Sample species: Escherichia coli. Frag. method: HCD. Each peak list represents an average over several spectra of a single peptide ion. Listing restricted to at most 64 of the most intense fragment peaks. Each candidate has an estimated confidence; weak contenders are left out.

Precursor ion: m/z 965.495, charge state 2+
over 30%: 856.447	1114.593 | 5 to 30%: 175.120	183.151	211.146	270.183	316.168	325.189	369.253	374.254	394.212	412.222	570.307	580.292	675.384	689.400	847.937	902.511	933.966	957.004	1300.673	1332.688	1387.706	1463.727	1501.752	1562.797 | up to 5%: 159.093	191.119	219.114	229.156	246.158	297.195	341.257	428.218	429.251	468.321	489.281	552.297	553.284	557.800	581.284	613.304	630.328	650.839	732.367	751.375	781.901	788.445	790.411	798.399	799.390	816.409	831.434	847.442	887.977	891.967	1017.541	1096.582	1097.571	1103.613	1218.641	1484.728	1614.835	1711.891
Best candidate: FAPLNSWPDNVSLDKAR - almost certain, 99%
PTMs: none; Chemical formula: C87H132N24O26; Theoretical neutral mass: 1928.9745 Da; Intensity explained: 72%; From protein: Catalase-peroxidase (katG, P13029); Position in protein: 127-143; Organism: Escherichia coli
Peaks accounted for: 159.09 is imm. W | 175.12 is y(1) | 183.15 is int. PL-CO | 191.12 is a(2) | 211.15 is int. PL | 219.11 is b(2) | 246.16 is y(2) | 316.17 is b(3) | 325.19 is int. PLN | 374.25 is y(3) | 412.22 is int. PLNS | 429.25 is b(4) | 489.28 is y(4) | 557.80 is y(10)++ | 613.30 is b(6)-NH3 | 630.33 is b(6) | 650.84 is y(11)++ | 689.40 is y(6) | 751.38 is y(13)++ | 798.40 is b(7)-H2O | 799.39 is b(7)-NH3 | 816.41 is b(7) | 847.44 is y(15)-H2O++ | 847.94 is y(15)-NH3++ | 856.45 is y(15)++ | 891.97 is y(16)++ | 902.51 is y(8) | 1017.54 is y(9) | 1096.58 is y(10)-H2O | 1097.57 is y(10)-NH3 | 1114.59 is y(10) | 1300.67 is y(11) | 1387.71 is y(12) | 1484.73 is y(13)-NH3 | 1501.75 is y(13) | 1614.84 is y(14) | 1711.89 is y(15)